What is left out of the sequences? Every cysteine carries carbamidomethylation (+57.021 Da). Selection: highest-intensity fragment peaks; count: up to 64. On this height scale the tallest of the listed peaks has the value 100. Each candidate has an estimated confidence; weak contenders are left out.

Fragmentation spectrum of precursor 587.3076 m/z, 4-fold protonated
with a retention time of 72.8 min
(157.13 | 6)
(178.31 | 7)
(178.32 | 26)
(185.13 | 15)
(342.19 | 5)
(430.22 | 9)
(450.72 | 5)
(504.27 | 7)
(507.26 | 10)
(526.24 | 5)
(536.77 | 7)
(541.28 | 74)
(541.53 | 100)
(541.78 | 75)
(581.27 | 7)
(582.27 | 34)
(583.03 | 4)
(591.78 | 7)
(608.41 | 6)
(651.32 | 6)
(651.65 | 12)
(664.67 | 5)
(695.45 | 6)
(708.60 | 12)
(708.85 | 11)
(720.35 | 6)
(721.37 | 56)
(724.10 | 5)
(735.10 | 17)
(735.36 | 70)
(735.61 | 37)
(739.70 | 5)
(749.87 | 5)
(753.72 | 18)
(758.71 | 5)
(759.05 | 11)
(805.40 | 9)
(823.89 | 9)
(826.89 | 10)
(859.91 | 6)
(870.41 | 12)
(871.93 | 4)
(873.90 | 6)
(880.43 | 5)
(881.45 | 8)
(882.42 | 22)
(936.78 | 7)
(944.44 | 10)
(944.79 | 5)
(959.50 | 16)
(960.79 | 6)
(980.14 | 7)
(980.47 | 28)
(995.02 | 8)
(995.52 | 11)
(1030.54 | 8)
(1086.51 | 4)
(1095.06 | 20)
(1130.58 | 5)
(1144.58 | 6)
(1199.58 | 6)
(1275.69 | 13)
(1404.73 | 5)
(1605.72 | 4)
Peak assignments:
157.13 a2
185.13 b2
342.19 z6++
430.22 z4
536.77 z9++
541.28 y19++++
541.53 y19++++ iso1
541.78 y19++++ iso2
608.41 c6
651.32 y17+++
651.65 y17+++ iso1
695.45 c7
721.37 y19+++
753.72 z20+++
826.89 z14++
870.41 z15++
959.50 y8
995.02 c18++
995.52 c18++ iso1
1030.54 c19++
1095.06 c20++
1275.69 c12
1404.73 c13
Peptide candidates:
  ALPLPVSVPSHCELM[+15.9949]RPAAER: 0.99
Molecular formula: C101H168N30O30S2
Calculated mass: 2345.1984 Da
Bond coverage: 12 of 20
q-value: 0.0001
Measured neutral mass: 2345.201 Da
Stretches of unproven order: P3-L4, P5-V6, V8-C12, L14-M15, R16-P17

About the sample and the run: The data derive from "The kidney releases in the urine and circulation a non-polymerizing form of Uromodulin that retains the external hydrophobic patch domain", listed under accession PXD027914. Sample details: organism: Homo sapiens; method: Orbitrap Fusion Lumos, trypsin digest, EThcD. The digest was prepared with trypsin. Fragmentation method: EThcD.